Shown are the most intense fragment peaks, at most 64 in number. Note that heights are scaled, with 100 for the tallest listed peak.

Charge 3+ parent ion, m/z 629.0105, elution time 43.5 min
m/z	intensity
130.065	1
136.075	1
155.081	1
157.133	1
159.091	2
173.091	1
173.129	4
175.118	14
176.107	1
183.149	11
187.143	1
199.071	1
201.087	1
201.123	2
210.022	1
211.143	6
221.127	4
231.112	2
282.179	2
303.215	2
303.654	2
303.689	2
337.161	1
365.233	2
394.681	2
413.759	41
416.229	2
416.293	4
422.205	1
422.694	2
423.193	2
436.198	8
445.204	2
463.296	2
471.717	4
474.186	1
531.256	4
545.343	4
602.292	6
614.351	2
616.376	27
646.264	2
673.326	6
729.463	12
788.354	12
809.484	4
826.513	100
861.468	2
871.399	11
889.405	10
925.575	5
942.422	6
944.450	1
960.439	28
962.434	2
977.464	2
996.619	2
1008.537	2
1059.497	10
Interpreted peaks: 175.118 -> y1 +R; 303.215 -> y2 +K; 416.293 -> y3 +L; 545.343 -> y4 +E; 616.376 -> y5 +A; 729.463 -> y6 +L; 365.233 -> y6^2+; 826.513 -> y7 +P; 413.759 -> y7^2+; 925.575 -> y8 +V; 463.296 -> y8^2+; 996.619 -> y9 +A; 416.229 -> b3 +KWT; 531.256 -> b4 +D; 602.292 -> b5 +A; 673.326 -> b6 +A; 788.354 -> b7 +D; 394.681 -> b7^2+; 889.405 -> b8 +T; 445.204 -> b8^2+; 960.439 -> b9 +A; 1059.497 -> b10 +V; 809.484 -> y7-NH3; 871.399 -> b8-H2O; 436.198 -> b8-H2O^2+; 942.422 -> b9-H2O; 471.717 -> b9-H2O^2+; 155.081 -> int. TA-H2O; 173.091 -> int. TA; 183.149 -> int. PL-CO; 201.087 -> int. AE; 211.143 -> int. PL; 282.179 -> int. PLA; 159.091 -> W immonium
Putative peptide: KWTDAADTAVPLAELKR
P(correct): 0.99
Alternatives: nothing close
PTMs: none
Molecular formula: C84H137N23O26
Mass error: -0.4 ppm
Bond coverage: 14 of 16
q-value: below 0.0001
Measured neutral mass: 1884.010 Da

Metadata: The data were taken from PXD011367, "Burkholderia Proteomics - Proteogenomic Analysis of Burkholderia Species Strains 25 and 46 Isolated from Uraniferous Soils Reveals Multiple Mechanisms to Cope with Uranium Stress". Species of origin: Burkholderia sp. H5.7(2011). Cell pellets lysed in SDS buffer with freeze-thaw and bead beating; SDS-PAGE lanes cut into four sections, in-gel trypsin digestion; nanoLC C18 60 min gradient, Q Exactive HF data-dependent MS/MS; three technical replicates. Experimental condition: strain: SRS-46; genome: SAMN08567954; material: cells; treatment: untreated (no uranium); dose: 0 µM uranium; time: 1 day; medium: 4 M medium with 0.04% yeast extract. Enzyme: trypsin.